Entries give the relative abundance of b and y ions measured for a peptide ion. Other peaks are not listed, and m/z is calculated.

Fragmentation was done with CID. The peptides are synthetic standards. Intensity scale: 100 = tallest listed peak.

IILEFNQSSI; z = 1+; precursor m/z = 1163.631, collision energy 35
[
340.259 ... 2 [b3]
434.225 ... 3 [y4]
469.302 ... 11 [b4]
548.267 ... 25 [y5]
616.370 ... 23 [b5]
695.336 ... 36 [y6]
730.413 ... 39 [b6]
824.378 ... 35 [y7]
858.472 ... 100 [b7]
937.463 ... 66 [y8]
945.504 ... 76 [b8]
1032.536 ... 81 [b9]
1050.547 ... 10 [y9]
]

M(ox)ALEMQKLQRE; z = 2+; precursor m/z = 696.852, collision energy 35
[
219.080 ... 9 [b2]
304.162 ... 20 [y2]
332.164 ... 18 [b3]
337.203 ... 1 [y5^2+]
401.233 ... 1 [y6^2+]
432.220 ... 29 [y3]
461.206 ... 20 [b4]
466.753 ... 5 [y7^2+]
481.246 ... 2 [b8^2+]
531.274 ... 13 [y8^2+]
545.275 ... 65 [b9^2+]
545.304 ... 65 [y4]
587.816 ... 48 [y9^2+]
592.247 ... 16 [b5]
623.326 ... 100 [b10^2+]
623.335 ... 100 [y10^2+]
673.399 ... 47 [y5]
720.305 ... 11 [b6]
801.458 ... 35 [y6]
848.400 ... 11 [b7]
932.498 ... 67 [y7]
961.485 ... 23 [b8]
1061.541 ... 56 [y8]
1089.543 ... 11 [b9]
1174.625 ... 15 [y9]
1245.644 ... 5 [b10]
1245.662 ... 5 [y10]
]

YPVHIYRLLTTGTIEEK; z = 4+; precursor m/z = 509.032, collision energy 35
[
147.113 ... 3 [y1]
203.103 ... 1 [y3^2+]
249.129 ... 5 [b4^2+]
259.645 ... 10 [y4^2+]
261.123 ... 10 [b2]
276.155 ... 28 [y2]
305.671 ... 1 [b5^2+]
310.169 ... 9 [y5^2+]
310.505 ... 9 [b7^3+]
338.679 ... 7 [y6^2+]
348.199 ... 1 [b8^3+]
360.192 ... 3 [b3]
385.894 ... 7 [b9^3+]
387.203 ... 24 [b6^2+]
389.203 ... 9 [y7^2+]
405.198 ... 25 [y3]
419.577 ... 27 [b10^3+]
420.910 ... 6 [y11^3+]
439.727 ... 7 [y8^2+]
453.259 ... 13 [b11^3+]
465.253 ... 6 [b7^2+]
475.265 ... 8 [y12^3+]
497.251 ... 33 [b4]
518.282 ... 26 [y4]
521.795 ... 2 [b8^2+]
543.643 ... 4 [b14^3+]
552.811 ... 21 [y10^2+]
558.646 ... 10 [y14^3+]
578.337 ... 14 [b9^2+]
591.668 ... 28 [y15^3+]
610.335 ... 5 [b5]
619.330 ... 30 [y5]
624.019 ... 100 [y16^3+]
628.861 ... 22 [b10^2+]
629.672 ... 22 [b16^3+]
630.862 ... 5 [y11^2+]
676.351 ... 20 [y6]
679.385 ... 17 [b11^2+]
707.896 ... 22 [b12^2+]
712.393 ... 10 [y12^2+]
758.420 ... 49 [b13^2+]
768.935 ... 3 [y13^2+]
773.398 ... 2 [b6]
777.399 ... 6 [y7]
814.962 ... 5 [b14^2+]
837.465 ... 4 [y14^2+]
878.447 ... 3 [y8]
879.483 ... 3 [b15^2+]
886.999 ... 1 [y15^2+]
929.499 ... 1 [b7]
991.531 ... 1 [y9]
1042.583 ... 1 [b8]
1104.615 ... 1 [y10]
1155.667 ... 1 [b9]
]

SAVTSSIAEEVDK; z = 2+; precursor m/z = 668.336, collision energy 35
[
258.145 ... 13 [b3]
262.140 ... 11 [y2]
359.193 ... 18 [b4]
361.208 ... 10 [y3]
402.211 ... 1 [y7^2+]
445.727 ... 1 [y8^2+]
446.225 ... 7 [b5]
490.251 ... 28 [y4]
533.257 ... 9 [b6]
539.767 ... 6 [y10^2+]
589.301 ... 39 [y11^2+]
619.293 ... 45 [y5]
646.341 ... 22 [b7]
690.330 ... 100 [y6]
717.378 ... 13 [b8]
803.415 ... 38 [y7]
846.420 ... 12 [b9]
890.447 ... 48 [y8]
975.463 ... 11 [b10]
977.479 ... 55 [y9]
1074.531 ... 15 [b11]
1078.526 ... 78 [y10]
1177.595 ... 13 [y11]
1189.558 ... 10 [b12]
]

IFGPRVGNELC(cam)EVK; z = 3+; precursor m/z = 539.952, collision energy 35
[
246.181 ... 3 [y2]
261.160 ... 27 [b2]
268.131 ... 1 [y4^2+]
286.171 ... 1 [b5^2+]
318.181 ... 3 [b3]
324.673 ... 1 [y5^2+]
335.705 ... 1 [b6^2+]
375.224 ... 1 [y3]
389.194 ... 1 [y6^2+]
415.234 ... 1 [b4]
421.238 ... 1 [b8^2+]
446.216 ... 1 [y7^2+]
474.726 ... 1 [y8^2+]
485.759 ... 4 [b9^2+]
524.261 ... 1 [y9^2+]
535.254 ... 2 [y4]
571.335 ... 1 [b5]
602.311 ... 1 [y10^2+]
622.316 ... 1 [b11^2+]
648.339 ... 5 [y5]
650.838 ... 23 [y11^2+]
686.838 ... 6 [b12^2+]
727.425 ... 5 [b7]
736.372 ... 1 [b13^2+]
752.882 ... 100 [y13^2+]
777.381 ... 1 [y6]
841.468 ... 1 [b8]
891.424 ... 1 [y7]
948.445 ... 1 [y8]
970.510 ... 1 [b9]
1047.514 ... 1 [y9]
1083.595 ... 1 [b10]
]

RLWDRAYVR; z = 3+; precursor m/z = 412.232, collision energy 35
[
175.119 ... 13 [y1]
219.129 ... 1 [y3^2+]
228.640 ... 1 [b3^2+]
270.192 ... 4 [b2]
274.187 ... 7 [y2]
286.153 ... 1 [b4^2+]
332.698 ... 100 [y5^2+]
364.204 ... 14 [b5^2+]
390.212 ... 1 [y6^2+]
399.722 ... 2 [b6^2+]
437.251 ... 15 [y3]
456.272 ... 6 [b3]
481.254 ... 26 [b7^2+]
483.251 ... 13 [y7^2+]
508.288 ... 26 [y4]
530.788 ... 15 [b8^2+]
539.793 ... 25 [y8^2+]
571.299 ... 48 [b4]
664.389 ... 1 [y5]
727.400 ... 1 [b5]
779.416 ... 1 [y6]
798.437 ... 1 [b6]
961.500 ... 1 [b7]
965.495 ... 1 [y7]
1060.569 ... 1 [b8]
1078.579 ... 1 [y8]
]

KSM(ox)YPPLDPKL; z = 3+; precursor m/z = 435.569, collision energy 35
[
132.102 ... 5 [y1]
179.128 ... 1 [y3^2+]
182.088 ... 1 [b3^2+]
216.134 ... 1 [b2]
236.642 ... 3 [y4^2+]
260.197 ... 5 [y2]
263.620 ... 2 [b4^2+]
293.184 ... 1 [y5^2+]
312.147 ... 48 [b5^2+]
341.710 ... 12 [y6^2+]
357.250 ... 100 [y3]
360.673 ... 74 [b6^2+]
363.170 ... 10 [b3]
390.237 ... 45 [y7^2+]
417.215 ... 82 [b7^2+]
472.277 ... 70 [y4]
474.728 ... 57 [b8^2+]
523.255 ... 2 [b9^2+]
526.233 ... 94 [b4]
545.286 ... 2 [y9^2+]
585.361 ... 30 [y5]
587.302 ... 16 [b10^2+]
588.802 ... 2 [y10^2+]
623.286 ... 31 [b5]
682.413 ... 59 [y6]
720.339 ... 2 [b6]
779.466 ... 2 [y7]
833.423 ... 2 [b7]
942.529 ... 1 [y8]
948.450 ... 1 [b8]
1045.502 ... 1 [b9]
]

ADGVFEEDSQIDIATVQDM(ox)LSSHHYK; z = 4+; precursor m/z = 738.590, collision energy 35
[
224.121 ... 1 [y3^2+]
224.447 ... 1 [y5^3+]
244.093 ... 3 [b3]
253.458 ... 1 [y6^3+]
310.176 ... 1 [y2]
336.167 ... 1 [y5^2+]
340.164 ... 3 [y8^3+]
343.161 ... 9 [b4]
378.506 ... 2 [y9^3+]
421.193 ... 7 [y10^3+]
436.225 ... 3 [y7^2+]
447.235 ... 6 [y3]
454.215 ... 5 [y11^3+]
487.898 ... 2 [y12^3+]
490.230 ... 5 [b5]
509.742 ... 3 [y8^2+]
549.272 ... 3 [y14^3+]
567.256 ... 9 [y9^2+]
584.294 ... 7 [y4]
587.614 ... 3 [y15^3+]
619.272 ... 13 [b6]
625.309 ... 23 [y16^3+]
631.285 ... 21 [y10^2+]
671.326 ... 9 [y5]
680.819 ... 31 [y11^2+]
731.343 ... 38 [y12^2+]
735.348 ... 1 [y19^3+]
748.315 ... 9 [b7]
758.358 ... 14 [y6]
766.862 ... 65 [y13^2+]
778.362 ... 11 [y20^3+]
821.376 ... 15 [y21^3+]
823.404 ... 39 [y14^2+]
863.342 ... 12 [b8]
871.442 ... 23 [y7]
880.917 ... 100 [y15^2+]
881.394 ... 100 [b24^3+]
903.422 ... 18 [y23^3+]
922.429 ... 17 [y24^3+]
935.748 ... 14 [b25^3+]
937.459 ... 35 [y16^2+]
950.374 ... 12 [b9]
1001.489 ... 13 [y17^2+]
1018.477 ... 1 [y8]
1045.005 ... 1 [y18^2+]
1078.432 ... 25 [b10]
1102.518 ... 2 [y19^2+]
1133.504 ... 1 [y9]
1167.039 ... 5 [y20^2+]
1191.516 ... 4 [b11]
1231.561 ... 1 [y21^2+]
1261.563 ... 2 [y10]
1306.543 ... 10 [b12]
1360.631 ... 1 [y11]
1383.140 ... 1 [y24^2+]
1440.653 ... 1 [y25^2+]
1645.800 ... 1 [y14]
]